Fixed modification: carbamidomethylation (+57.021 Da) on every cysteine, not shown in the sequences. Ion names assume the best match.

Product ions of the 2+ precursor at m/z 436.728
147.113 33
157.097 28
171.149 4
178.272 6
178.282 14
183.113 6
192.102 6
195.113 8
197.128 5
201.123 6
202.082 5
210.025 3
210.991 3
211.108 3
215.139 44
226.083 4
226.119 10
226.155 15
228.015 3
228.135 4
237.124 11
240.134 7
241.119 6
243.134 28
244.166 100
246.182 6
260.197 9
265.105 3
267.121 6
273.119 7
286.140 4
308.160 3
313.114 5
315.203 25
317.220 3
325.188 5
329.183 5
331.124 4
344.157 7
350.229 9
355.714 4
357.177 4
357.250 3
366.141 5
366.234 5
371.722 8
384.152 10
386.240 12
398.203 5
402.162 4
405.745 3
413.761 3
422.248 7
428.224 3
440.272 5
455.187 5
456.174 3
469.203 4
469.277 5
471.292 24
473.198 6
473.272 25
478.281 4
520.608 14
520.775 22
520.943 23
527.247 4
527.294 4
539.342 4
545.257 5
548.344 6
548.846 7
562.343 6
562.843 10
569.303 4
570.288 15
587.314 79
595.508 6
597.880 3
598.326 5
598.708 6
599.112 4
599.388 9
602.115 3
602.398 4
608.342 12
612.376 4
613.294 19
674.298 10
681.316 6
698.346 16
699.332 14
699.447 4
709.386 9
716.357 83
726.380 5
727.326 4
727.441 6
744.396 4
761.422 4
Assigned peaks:
147.113 y1 +K
244.166 y2 +P
315.203 y3 +A
386.240 y4 +A
473.272 y5 +S
587.314 y6 +N
716.357 y7 +E
157.097 b1 +[Carbamyl]-L
286.140 b2 +E
226.155 y2-H2O
228.135 y5-H2O++
569.303 y6-H2O
570.288 y6-NH3
698.346 y7-H2O
699.332 y7-NH3
469.203 b4-H2O
202.082 internal NS
240.134 internal AAP
273.119 internal NSA
313.114 internal ENS-H2O
331.124 internal ENS
344.157 internal NSAA
402.162 internal ENSA
ID: [Carbamyl]-LENSAAPK
Confidence in the match: 0.85
Competing matches: n/a
PTMs: carbamylation on the N-terminus | Theoretical neutral mass: 871.4399 Da | Matched intensity: 47% | Backbone bonds with an ion: 7 of 7 | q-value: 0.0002 | Protein: Splicing factor 3B subunit 2 (SF3B2, Q13435) | Residues: 413-420 | Neutral mass: 871.441 Da | Order taken from the database: none

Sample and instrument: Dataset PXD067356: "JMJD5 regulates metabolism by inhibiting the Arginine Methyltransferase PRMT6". Organisms in this study: Homo sapiens and Mus musculus. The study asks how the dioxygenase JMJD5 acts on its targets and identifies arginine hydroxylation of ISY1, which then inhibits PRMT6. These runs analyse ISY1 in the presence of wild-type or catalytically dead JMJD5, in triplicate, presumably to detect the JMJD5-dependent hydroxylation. Sample details: genotype: JMJD5 wild type. Digestion protease: trypsin. Acquisition: HCD on Orbitrap Fusion Lumos.